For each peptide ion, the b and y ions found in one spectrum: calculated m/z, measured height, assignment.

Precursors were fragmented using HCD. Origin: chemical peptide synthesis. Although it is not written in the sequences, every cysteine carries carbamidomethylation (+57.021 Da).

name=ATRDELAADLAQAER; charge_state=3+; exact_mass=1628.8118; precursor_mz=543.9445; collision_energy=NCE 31
m/z	int	ion
175.119	14	y1
252.132	3	y4^2
287.135	2	b5^2
287.651	3	y5^2
304.162	8	y2
329.193	1	b3
343.677	6	b6^2
344.193	5	y6^2
375.199	31	y3
379.196	11	b7^2
414.714	6	b8^2
444.220	2	b4
472.228	25	b9^2
503.257	65	y4
528.770	3	b10^2
573.263	14	b5
574.294	100	y5
686.347	32	b6
687.378	29	y6
757.384	32	b7
802.405	27	y7
828.421	11	b8
873.442	14	y8
943.448	58	b9
1056.532	5	b10
1127.569	2	b11
END

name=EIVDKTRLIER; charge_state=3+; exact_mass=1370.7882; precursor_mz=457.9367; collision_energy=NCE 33
m/z	int	ion
175.119	14	y1
243.134	4	b2
304.162	1	y2
343.719	1	y5^2
394.243	9	y6^2
417.246	2	y3
458.290	56	y7^2
515.804	77	y8^2
530.330	4	y4
565.338	100	y9^2
621.880	7	y10^2
955.557	3	b8
END

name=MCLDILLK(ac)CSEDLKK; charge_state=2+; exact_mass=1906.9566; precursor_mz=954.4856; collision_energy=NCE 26
m/z	int	ion
147.113	6	y1
275.208	15	y2
292.078	50	b2
388.292	16	y3
405.162	20	b3
503.319	16	y4
520.189	66	b4
633.273	37	b5
694.895	7	y11^2
719.393	24	y6
746.358	46	b6
808.950	33	y13^2
859.442	24	b7
879.424	62	y7
888.965	20	y14^2
1029.547	21	b8
1049.530	98	y8
1162.614	100	y9
1275.698	98	y10
1388.782	27	y11
1503.809	39	y12
1520.679	7	b12
1616.893	17	y13
END

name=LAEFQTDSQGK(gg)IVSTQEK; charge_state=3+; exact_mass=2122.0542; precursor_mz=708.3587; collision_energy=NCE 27
m/z	int	ion
147.113	13	y1
185.128	89	b2
314.171	51	b3
404.214	9	y3
461.239	12	b4
505.262	18	y4
523.796	6	y8^2
552.306	17	y9^2
589.298	9	b5
592.294	100	y5
659.852	20	y11^2
691.362	93	y6
717.365	26	y12^2
767.889	62	y13^2
804.446	70	y7
831.918	29	y14^2
905.453	70	y15^2
969.974	68	y16^2
1005.492	50	y17^2
1046.584	9	y8
1103.605	39	y9
1318.696	7	y11
1319.623	6	b11
1433.723	8	y12
1534.771	11	y13
END

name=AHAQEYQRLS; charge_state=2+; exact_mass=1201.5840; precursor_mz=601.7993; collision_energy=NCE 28
m/z	int	ion
110.071	3	imm. H
209.103	100	b2
280.140	31	b3
375.235	6	y3
408.199	7	b4
492.736	16	b8^2
503.294	4	y4
537.242	6	b5
549.278	21	b9^2
566.281	39	y9^2
666.357	9	y5
700.305	2	b6
795.400	8	y6
828.363	1	b7
923.458	16	y7
994.495	47	y8
END

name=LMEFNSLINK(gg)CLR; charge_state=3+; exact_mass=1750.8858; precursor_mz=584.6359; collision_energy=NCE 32
m/z	int	ion
175.119	15	y1
245.132	20	b2
288.203	7	y2
345.689	3	y4^2
374.174	4	b3
402.711	6	y5^2
448.234	23	y3
459.253	5	y6^2
515.795	4	y7^2
559.311	6	y8^2
616.332	7	y9^2
689.867	10	y10^2
690.372	27	y4
722.318	4	b6
754.388	8	y11^2
804.414	100	y5
819.908	6	y12^2
917.499	80	y6
1030.583	24	y7
1117.615	27	y8
1231.658	15	y9
1378.726	5	y10
END

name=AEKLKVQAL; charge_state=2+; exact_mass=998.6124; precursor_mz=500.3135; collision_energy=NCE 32
m/z	int	ion
132.102	50	y1
201.087	55	b2
203.139	57	y2
329.182	15	b3
331.198	18	y3
399.248	13	b7^2
400.274	73	y7^2
430.266	8	y4
434.766	26	b8^2
442.266	45	b4
464.795	22	y8^2
558.361	52	y5
570.361	11	b5
669.429	20	b6
671.445	91	y6
797.488	39	b7
799.540	100	y7
868.525	19	b8
928.583	6	y8
END

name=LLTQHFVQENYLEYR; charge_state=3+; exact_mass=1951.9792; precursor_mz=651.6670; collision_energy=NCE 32
m/z	int	ion
175.119	27	y1
227.175	52	b2
290.658	3	y4^2
328.223	3	b3
338.182	87	y2
370.708	3	b6^2
420.242	3	b7^2
456.282	1	b4
467.225	76	y3
484.272	4	b8^2
580.309	100	y4
593.341	14	b5
605.814	4	b10^2
687.346	5	b11^2
740.409	22	b6
743.372	57	y5
749.360	32	y11^2
839.477	27	b7
857.415	50	y6
863.913	23	y13^2
920.455	9	y14^2
967.536	10	b8
986.458	38	y7
1096.579	9	b9
1114.516	25	y8
1210.621	8	b10
1213.585	19	y9
1360.653	17	y10
1373.685	2	b11
1497.712	5	y11
END

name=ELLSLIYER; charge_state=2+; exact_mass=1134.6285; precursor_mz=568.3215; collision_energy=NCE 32
m/z	int	ion
175.119	16	y1
243.134	47	b2
304.162	7	y2
347.200	1	y5^2
356.218	5	b3
443.250	4	b4
467.225	51	y3
580.309	68	y4
693.393	40	y5
780.425	100	y6
893.509	55	y7
END

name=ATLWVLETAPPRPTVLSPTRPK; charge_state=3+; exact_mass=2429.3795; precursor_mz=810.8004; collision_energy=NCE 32
m/z	int	ion
147.113	1	y1
173.092	4	b2
244.166	4	y2
286.176	2	b3
472.255	16	b4
571.324	9	b5
598.367	3	y5
626.380	2	y11^2
674.907	4	y12^2
684.408	3	b6
685.399	3	y6
723.433	100	y13^2
758.952	28	y14^2
798.483	2	y7
809.475	45	y15^2
813.451	1	b7
873.997	46	y16^2
917.017	1	b17^2
930.539	80	y17^2
980.073	45	y18^2
1073.113	20	y19^2
1095.652	5	y10
1129.655	4	y20^2
END

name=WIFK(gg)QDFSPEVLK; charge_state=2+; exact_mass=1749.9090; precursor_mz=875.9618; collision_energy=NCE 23
m/z	int	ion
147.113	9	y1
260.197	17	y2
300.171	22	b2
359.265	5	y3
585.361	23	y5
652.846	8	y10^2
672.393	16	y6
689.377	17	b4
726.380	100	y11^2
782.922	9	y12^2
802.909	4	b12^2
817.436	13	b5
819.461	35	y7
932.462	12	b6
934.488	25	y8
1062.547	34	y9
1079.531	8	b7
1166.563	14	b8
1304.684	14	y10
1451.753	18	y11
END

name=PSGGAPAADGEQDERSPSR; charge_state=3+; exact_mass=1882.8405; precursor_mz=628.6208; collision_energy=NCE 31
m/z	int	ion
175.119	2	y1
185.092	9	b2
242.114	2	b3
299.135	4	b4
366.193	7	y6^2
370.172	14	b5
446.236	1	y4
487.736	2	y8^2
580.768	30	y10^2
602.337	1	y5
638.282	3	y11^2
673.800	4	y12^2
709.319	6	y13^2
731.379	4	y6
757.845	100	y14^2
793.364	7	y15^2
821.874	9	y16^2
850.385	53	y17^2
893.901	73	y18^2
END